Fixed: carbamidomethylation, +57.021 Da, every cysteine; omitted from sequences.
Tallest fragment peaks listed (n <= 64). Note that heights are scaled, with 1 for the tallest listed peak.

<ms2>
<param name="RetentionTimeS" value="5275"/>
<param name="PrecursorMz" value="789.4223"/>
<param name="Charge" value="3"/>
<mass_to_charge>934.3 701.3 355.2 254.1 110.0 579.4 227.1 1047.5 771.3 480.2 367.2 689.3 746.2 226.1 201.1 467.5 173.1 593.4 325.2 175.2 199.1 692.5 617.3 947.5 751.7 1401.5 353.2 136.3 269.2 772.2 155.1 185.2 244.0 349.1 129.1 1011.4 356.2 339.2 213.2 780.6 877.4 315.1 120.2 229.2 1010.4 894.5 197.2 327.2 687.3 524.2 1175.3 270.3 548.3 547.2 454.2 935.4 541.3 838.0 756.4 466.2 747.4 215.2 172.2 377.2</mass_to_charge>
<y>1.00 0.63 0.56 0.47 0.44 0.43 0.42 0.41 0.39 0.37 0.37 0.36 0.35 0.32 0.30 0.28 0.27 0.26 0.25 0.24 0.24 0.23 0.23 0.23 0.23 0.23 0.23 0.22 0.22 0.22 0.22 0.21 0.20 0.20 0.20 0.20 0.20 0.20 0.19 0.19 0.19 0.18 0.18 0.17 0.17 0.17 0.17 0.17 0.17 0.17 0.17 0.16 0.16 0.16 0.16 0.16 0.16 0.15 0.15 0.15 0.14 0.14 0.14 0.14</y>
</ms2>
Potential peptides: {"VPGVLLLTATPEQLGMESHFAR": "98%"}
Modified residues: none
Intensity explained: 44%
Bond coverage: 12 of 21
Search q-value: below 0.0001
Precursor neutral mass: 2365.245 Da
Order not shown by the fragments: V1-G3, T8-T10, P11-Q13, S18-A21
Labelled peaks: {"imm. H": 110.0, "imm. F": 120.2, "y(1)": 175.2, "b(2) or y(3)++": 197.2, "a(3)": 226.1, "y(2)-NH3": 229.2, "b(3)": 254.1, "a(4)": 325.2, "b(4)": 353.2, "b(5)": 466.2, "y(9)++": 524.2, "b(6)": 579.4, "y(5)": 617.3, "b(7)": 692.5, "y(12)++": 701.3, "y(6)": 746.2, "y(6) isotope": 747.4, "y(15)++": 838.0, "y(7)": 877.4, "y(16)++": 894.5, "y(8)": 934.3, "y(8) isotope": 935.4, "b(10)-H2O": 947.5, "y(9)": 1047.5}

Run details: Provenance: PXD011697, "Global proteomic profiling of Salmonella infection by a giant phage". Material from Salmonella phage SPN3US was analysed. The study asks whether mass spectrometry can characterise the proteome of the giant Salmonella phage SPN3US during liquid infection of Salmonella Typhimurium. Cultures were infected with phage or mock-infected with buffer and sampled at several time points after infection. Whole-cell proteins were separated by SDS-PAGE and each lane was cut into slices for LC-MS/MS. Peptides were generated by digestion with trypsin. Acquired on Orbitrap Fusion Lumos. Expect fragment mass errors of up to 0.5 m/z.